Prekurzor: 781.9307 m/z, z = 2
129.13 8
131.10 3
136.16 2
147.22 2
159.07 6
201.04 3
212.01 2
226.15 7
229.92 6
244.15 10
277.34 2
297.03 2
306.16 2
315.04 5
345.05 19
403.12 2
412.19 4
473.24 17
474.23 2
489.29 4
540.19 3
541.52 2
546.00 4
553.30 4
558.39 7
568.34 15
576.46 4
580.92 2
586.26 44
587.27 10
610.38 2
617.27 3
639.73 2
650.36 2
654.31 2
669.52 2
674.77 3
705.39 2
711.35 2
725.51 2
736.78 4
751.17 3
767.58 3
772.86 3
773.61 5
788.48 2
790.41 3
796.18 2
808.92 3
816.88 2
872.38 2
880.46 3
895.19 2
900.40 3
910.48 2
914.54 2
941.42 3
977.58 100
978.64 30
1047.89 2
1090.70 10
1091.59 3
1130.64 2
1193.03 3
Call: SAADKIPLLTTGYGR
Probability: 99%
Other candidates: none
Modified residues: none | Molecular formula: C69H115N19O22 | Theoretical neutral mass: 1561.8464 Da | Error: +0.3 ppm | Share of listed intensity explained: 66% | Stretches of unproven order: S1-A2, A3-D4, T11-R15
Annotation:
y9: 977.58
b6: 586.26
y9 M+1: 978.64
b4: 345.05
b5: 473.24
b6-18: 568.34
y10: 1090.70
b6 M+1: 587.27
a6: 558.39
b2: 159.07
y5: 553.30
y9(2+): 489.29
y8: 880.46
a2: 131.10
y10 M+1: 1091.59
immonium Y: 136.16
b5 M+1: 474.23
b3-18: 212.01
y6: 654.31

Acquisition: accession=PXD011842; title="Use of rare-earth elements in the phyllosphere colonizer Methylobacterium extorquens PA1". The sample material stems from Methylorubrum extorquens PA1. Proteolytic enzyme: trypsin. Instrument: Orbitrap Fusion, HCD. Low-resolution MS/MS; allow 0.5 m/z on fragment masses.